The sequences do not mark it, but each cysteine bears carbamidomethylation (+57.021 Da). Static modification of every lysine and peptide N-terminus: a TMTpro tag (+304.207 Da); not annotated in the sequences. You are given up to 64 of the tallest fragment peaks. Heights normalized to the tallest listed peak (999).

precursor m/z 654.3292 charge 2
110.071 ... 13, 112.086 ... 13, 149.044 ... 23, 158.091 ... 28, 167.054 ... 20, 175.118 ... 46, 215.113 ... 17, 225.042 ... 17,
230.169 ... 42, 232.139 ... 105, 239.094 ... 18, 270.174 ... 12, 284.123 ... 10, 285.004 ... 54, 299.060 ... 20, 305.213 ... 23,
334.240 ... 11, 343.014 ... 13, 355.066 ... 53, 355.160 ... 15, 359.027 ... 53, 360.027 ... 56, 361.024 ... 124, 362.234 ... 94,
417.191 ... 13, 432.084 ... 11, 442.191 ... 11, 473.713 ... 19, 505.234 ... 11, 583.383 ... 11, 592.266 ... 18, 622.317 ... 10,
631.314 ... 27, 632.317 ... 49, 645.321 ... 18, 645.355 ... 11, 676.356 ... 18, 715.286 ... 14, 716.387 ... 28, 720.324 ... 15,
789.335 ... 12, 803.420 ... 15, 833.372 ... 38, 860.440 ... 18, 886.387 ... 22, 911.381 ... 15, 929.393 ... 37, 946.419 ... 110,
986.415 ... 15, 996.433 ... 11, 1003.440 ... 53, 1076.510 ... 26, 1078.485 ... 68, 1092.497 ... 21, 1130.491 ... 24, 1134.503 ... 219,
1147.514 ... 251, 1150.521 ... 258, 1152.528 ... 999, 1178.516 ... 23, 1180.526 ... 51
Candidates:
1. GP[Oxidation]P[Oxidation]GASGSEGR (prob. 0.90)
Modified residues: oxidation on P2 and oxidation on P3
Error: +0.0 ppm
Cleavages seen: 9 of 10
Protein: Collagen alpha-1(XI) chain (Col11a1, Q61245)
Residues: 1361-1371
Precursor neutral mass: 1306.644 Da
Residues whose order the peaks leave open: S8-E9
Interpreted peaks: 112.09 is immonium R-NH3 | 158.09 is y1-NH3 | 175.12 is y1 | 215.11 is y2-NH3 | 232.14 is y2 | 305.21 is whole tag | 334.24 is a1 | 362.23 is b1 | 417.19 is y9++ | 473.71 is y10++ | 505.23 is y5 | 592.27 is y6 | 645.32 is parent-H2O++ | 645.36 is b4 | 716.39 is b5 | 720.32 is y8 | 803.42 is b6 | 833.37 is y9 | 860.44 is b7 | 929.39 is y10-NH3 | 946.42 is y10 | 1076.51 is b9

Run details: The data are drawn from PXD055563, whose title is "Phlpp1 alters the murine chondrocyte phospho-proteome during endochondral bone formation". Sample: Mus musculus. Experimental condition: material: chondrocytes; extract: total protein (unenriched); fraction: 12. The proteins underwent trypsin digestion. Acquired on Orbitrap Fusion Lumos.